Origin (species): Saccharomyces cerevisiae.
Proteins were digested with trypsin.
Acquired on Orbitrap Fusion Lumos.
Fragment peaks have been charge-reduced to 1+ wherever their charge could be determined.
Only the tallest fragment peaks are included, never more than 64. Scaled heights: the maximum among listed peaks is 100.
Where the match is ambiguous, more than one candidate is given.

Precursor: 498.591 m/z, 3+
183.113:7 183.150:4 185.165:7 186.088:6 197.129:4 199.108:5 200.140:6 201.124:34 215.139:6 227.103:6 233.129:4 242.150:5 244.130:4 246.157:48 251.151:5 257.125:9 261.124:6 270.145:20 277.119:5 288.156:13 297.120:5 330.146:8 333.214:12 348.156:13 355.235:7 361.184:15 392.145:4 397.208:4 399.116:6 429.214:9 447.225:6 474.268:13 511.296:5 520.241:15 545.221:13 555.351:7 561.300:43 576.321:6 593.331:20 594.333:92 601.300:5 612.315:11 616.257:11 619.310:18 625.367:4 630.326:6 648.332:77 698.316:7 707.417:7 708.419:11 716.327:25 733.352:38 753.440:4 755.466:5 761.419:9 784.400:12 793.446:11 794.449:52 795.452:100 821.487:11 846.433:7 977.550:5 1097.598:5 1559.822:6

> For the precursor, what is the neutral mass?
Result 1492.751 Da; calc: (m/z − 1.00728) × 3.

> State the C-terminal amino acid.
R = arginine.

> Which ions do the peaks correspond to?
648.33 (y6) | 246.16 (y2) | 561.30 (y5) | 733.35 (b6) | 716.33 (b6-NH3) | 270.15 (int(ISS-H2O)) | 619.31 (b5) | 520.24 (b4) | 361.18 (y3) | 288.16 (int(ISS)) | 474.27 (y4) | 761.42 (y7) | 846.43 (b7) | 227.10 (b2-NH3) | 630.33 (y6-H2O) | 601.30 (b5-H2O) | 244.13 (b2) | 392.15 (int(DFE))

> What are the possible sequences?
KDFEVNISSLDAR, 99%

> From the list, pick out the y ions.
y2, y3, y4, y5, y6 and y7.

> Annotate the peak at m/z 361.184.
m/z 361.184 represents y3, namely the last 3 residues (DAR), charge 1+.

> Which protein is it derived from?
DNA-directed RNA polymerases I and III subunit RPAC1 (RPC40, P07703), residues 38 to 50.

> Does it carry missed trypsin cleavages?
The peptide has 1, after K1.